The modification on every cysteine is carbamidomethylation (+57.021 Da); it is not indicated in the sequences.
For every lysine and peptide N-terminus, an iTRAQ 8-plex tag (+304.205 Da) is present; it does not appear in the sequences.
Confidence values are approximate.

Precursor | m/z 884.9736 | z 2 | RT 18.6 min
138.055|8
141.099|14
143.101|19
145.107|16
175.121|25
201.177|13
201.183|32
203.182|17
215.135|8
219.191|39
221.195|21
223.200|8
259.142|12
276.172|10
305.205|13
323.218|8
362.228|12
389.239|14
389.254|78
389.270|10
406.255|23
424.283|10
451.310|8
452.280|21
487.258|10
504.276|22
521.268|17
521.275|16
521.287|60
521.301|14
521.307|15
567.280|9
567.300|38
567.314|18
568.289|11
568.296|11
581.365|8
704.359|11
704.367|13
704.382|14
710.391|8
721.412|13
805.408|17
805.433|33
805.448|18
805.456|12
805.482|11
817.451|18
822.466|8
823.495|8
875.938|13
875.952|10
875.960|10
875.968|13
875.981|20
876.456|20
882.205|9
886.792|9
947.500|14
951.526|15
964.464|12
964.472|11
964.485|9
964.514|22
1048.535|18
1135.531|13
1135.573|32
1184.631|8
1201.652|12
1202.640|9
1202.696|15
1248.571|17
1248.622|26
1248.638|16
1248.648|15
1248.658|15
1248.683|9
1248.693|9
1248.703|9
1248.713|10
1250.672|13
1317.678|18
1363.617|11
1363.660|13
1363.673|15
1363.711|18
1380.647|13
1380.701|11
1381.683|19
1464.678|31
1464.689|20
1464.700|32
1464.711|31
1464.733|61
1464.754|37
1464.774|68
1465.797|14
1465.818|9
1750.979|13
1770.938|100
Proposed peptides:
- TDLSQDTSIDITR | 0.99
Monoisotopic mass: 1767.9157 Da
Intensity explained: 26%
Backbone bonds with an ion: 10 of 12
Observed mass: 1767.933 Da
Order not shown by the fragments: Q5-D6, S8-I9
Fragment annotation: y1 at 175.121 | y2-NH3 at 259.142 | y2 at 276.172 | y3 at 389.254 | b1 at 406.255 | y4-NH3 at 487.258 | y4 at 504.276 | b2 at 521.287 | y10++ at 568.289 | y6 at 704.382 | b4 at 721.412 | y7 at 805.448 | p-H2O++ at 875.960 | p-NH3++ at 876.456 | b6 at 964.485 | y9 at 1048.535 | b8-NH3 at 1135.531 | y10 at 1135.573 | b9-NH3 at 1248.622 | y11 at 1248.648 | b10-NH3 at 1363.660 | y12 at 1363.673 | b10 at 1380.701

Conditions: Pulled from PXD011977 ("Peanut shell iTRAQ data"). Species sampled: Arachis hypogaea. Recorded for this sample: run type: fraction series; material: shell; extract: high-pH reversed-phase peptide fraction; itraq channels: mixed treatment conditions. Proteins were subjected to digestion with trypsin. The data come from TripleTOF 5600.